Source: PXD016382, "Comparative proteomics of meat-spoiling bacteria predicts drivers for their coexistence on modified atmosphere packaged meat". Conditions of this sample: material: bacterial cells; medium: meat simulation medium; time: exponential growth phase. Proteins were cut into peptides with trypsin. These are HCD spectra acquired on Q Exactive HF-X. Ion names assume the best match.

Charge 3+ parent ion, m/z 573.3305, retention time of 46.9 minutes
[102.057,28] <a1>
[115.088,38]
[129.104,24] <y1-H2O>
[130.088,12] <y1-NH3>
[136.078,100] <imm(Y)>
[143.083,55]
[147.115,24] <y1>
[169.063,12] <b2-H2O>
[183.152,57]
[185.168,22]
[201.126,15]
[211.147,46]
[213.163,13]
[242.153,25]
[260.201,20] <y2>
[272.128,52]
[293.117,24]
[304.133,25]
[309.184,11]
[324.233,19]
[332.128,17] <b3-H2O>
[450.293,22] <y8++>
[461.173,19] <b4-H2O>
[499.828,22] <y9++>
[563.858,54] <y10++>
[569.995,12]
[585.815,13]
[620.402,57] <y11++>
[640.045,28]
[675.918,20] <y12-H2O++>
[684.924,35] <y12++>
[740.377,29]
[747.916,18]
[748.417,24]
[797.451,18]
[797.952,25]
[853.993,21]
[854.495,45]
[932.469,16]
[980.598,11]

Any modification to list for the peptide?
No reportable modification.

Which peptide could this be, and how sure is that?
EGYELQVSRPSVILK (99%)

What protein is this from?
Large ribosomal subunit assembly factor BipA (typA, A0AAW9JUU0, Carnobacterium maltaromaticum), residues 380 to 394.

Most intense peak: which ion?
The annotation at m/z 136.078 is imm(Y), which stands for the immonium ion of tyrosine.

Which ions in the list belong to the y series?
y1, y2, y8, y9, y10, y11 and y12.